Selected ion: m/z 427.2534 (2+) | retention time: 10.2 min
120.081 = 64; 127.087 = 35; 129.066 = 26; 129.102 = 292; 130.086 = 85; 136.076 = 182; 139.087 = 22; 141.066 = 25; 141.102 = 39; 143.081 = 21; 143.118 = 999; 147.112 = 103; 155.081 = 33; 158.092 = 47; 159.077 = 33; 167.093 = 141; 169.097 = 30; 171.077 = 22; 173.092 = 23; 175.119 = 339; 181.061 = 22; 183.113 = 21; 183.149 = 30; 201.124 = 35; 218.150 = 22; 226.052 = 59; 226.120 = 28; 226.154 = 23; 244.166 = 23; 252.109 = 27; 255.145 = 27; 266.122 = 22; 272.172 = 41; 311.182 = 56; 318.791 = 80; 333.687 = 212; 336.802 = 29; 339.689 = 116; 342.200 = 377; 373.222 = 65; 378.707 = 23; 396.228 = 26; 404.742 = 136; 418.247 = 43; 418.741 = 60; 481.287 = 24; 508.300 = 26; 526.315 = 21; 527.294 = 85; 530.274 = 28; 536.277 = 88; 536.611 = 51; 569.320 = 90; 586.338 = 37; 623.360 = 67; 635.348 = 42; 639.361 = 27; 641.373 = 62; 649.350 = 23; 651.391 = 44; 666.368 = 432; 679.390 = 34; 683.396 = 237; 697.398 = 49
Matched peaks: 175.119 [y1]; 373.222 [y3]; 586.338 [y5]; 683.396 [y6]; 342.200 [y6++]; 481.287 [b4]; 679.390 [b6]; 158.092 [y1-NH3]; 569.320 [y5-NH3]; 666.368 [y6-NH3]; 333.687 [y6-NH3++]; 143.118 [a1]; 651.391 [a6]; 418.247 [parent-H2O++]; 418.741 [parent-NH3++]; 127.087 [internal PG-CO]; 155.081 [internal PG]; 311.182 [internal PGR]
Ranking: {"(+57.02)-LPGRPTR": "favoured, 75%"}
Measured neutral mass: 852.492 Da

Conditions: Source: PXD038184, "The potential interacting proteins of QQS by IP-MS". organism=Arabidopsis thaliana. Experimental condition: material: anthers; time: flower stage 12-15; extract: immunoprecipitate. Digestion enzyme: trypsin. The measurements used LTQ as the mass spectrometer and HCD for fragmentation.